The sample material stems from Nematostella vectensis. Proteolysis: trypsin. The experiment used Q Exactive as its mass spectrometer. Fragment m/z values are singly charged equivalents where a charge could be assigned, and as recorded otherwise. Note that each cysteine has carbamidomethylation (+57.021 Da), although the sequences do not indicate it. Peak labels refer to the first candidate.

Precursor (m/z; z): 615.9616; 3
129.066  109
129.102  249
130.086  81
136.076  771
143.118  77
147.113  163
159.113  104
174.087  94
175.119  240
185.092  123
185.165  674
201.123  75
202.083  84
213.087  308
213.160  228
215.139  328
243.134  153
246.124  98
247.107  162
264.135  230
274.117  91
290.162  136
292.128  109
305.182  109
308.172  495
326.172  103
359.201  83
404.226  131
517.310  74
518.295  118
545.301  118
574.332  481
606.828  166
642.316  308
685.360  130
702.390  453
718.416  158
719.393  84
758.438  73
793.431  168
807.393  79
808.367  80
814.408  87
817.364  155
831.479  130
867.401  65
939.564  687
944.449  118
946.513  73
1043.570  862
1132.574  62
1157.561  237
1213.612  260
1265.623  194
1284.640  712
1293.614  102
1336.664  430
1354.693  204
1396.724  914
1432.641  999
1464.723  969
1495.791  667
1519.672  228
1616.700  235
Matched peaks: 129.102 = y1-H2O | 130.086 = y1-NH3 | 147.113 = y1 | 185.165 = a2 | 201.123 = y2-NH3 | 213.160 = b2 | 305.182 = y3 | 807.393 = y7 | 817.364 = y14²⁺ | 944.449 = y8 | 1432.641 = y12 | 1519.672 = y13 | 1616.700 = y14-NH3
Peptide call: IVNSPDEFHEMLESAK (90%)
Modifications: none
Chemical formula: C80H124N20O28S
Precursor mass error: +0.8 ppm
Matched intensity: 21%
Bonds covered: 7 of 15
Residues whose order the peaks leave open: I1-V2, P5-F8, E10-E13, S14-A15